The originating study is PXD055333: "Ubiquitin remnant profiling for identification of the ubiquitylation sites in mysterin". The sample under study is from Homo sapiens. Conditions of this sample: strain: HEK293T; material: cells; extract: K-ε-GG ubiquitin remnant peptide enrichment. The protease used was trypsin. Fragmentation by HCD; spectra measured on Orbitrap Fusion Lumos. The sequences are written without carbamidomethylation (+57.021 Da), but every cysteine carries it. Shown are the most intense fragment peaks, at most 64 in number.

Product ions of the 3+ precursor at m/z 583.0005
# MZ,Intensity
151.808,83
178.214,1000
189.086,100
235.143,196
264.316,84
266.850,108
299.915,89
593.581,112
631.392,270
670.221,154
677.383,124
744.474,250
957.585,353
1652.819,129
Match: VYTVNNVNVITK[GG]IR - 60%
Matched peaks: 235.14 a2; 631.39 y4; 744.47 y5; 957.59 y7